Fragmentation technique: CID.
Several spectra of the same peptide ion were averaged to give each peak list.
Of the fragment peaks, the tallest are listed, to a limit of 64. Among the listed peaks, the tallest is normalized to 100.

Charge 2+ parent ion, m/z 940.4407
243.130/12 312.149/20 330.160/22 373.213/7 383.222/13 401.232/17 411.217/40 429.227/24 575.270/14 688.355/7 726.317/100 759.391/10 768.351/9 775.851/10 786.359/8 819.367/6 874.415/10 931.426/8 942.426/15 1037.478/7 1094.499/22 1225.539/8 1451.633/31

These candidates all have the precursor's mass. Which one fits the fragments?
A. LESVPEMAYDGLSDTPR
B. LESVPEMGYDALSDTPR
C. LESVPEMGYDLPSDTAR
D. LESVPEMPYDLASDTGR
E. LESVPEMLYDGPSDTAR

LESVPEMGYDALSDTPR (B).

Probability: 0.99
Annotated peaks: 726.32: y13^2; 411.22: b4-H2O; 1451.63: y13; 429.23: b4; 330.16: b3; 1094.50: y10; 312.15: b3-H2O; 401.23: a4; 575.27: y5; 243.13: b2; 874.42: y8; 775.85: y14^2; 759.39: y7; 768.35: b7-H2O; 1225.54: y11; 786.36: b7; 931.43: prec-H2O^2; 688.36: y6; 373.21: y3; 1037.48: y9; 819.37: y15^2